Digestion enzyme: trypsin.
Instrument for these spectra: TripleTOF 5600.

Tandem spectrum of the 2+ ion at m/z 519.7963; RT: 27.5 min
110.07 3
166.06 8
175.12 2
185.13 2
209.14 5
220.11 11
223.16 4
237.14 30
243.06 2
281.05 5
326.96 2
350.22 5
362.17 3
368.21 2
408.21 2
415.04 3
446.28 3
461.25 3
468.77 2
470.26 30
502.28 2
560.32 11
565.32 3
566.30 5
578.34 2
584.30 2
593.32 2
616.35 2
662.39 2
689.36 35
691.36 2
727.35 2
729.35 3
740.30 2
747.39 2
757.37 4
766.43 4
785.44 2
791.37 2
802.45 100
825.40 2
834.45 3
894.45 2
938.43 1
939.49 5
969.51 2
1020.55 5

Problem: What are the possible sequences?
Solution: VHLENATVR - confident

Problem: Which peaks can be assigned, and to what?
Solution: Imm-H 110.07 | y1 175.12 | a2 209.14 | b2 237.14 | b3 350.22 | y4 446.28 | b4-H2O 461.25 | y8++ 470.26 | y5 560.32 | a5 565.32 | b5 593.32 | y6 689.36 | b7-H2O 747.39 | y7 802.45 | y8 939.49

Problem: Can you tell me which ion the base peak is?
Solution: For m/z 802.45, the assignment is y7: the last 7 residues (LENATVR), charge 1+.

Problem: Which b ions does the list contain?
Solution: b2, b3 and b5.

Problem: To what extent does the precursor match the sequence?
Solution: The calculated m/z is 519.7882, so the error is +15.6 ppm.

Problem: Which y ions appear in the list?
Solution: y1, y4, y5, y6, y7 and y8.